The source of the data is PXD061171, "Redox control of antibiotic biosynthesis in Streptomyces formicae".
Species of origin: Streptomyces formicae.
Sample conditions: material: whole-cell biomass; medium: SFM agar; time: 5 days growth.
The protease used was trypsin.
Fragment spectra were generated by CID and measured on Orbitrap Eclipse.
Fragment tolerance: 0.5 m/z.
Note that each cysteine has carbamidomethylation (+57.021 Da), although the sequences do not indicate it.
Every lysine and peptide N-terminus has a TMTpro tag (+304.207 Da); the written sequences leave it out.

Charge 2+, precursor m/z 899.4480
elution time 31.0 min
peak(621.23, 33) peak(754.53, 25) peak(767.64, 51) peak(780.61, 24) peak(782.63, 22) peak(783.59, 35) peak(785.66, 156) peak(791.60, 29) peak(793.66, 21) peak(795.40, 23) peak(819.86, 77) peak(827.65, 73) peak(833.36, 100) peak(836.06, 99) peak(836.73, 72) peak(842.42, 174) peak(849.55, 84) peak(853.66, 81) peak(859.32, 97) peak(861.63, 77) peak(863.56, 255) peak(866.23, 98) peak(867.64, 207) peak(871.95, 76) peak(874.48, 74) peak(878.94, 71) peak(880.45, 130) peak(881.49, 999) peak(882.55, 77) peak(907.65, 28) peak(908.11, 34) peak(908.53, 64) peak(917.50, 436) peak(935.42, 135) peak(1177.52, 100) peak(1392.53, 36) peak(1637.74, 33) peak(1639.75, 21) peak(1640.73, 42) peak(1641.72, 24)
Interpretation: TNTPGTSSGSPGTSSR
Assignment confidence: 0.60
Other candidates: n/a
Annotated peaks:
m/z 621.23: b3
m/z 859.32: b6-NH3
m/z 935.42: a7
m/z 1177.52: y13
m/z 1392.53: y15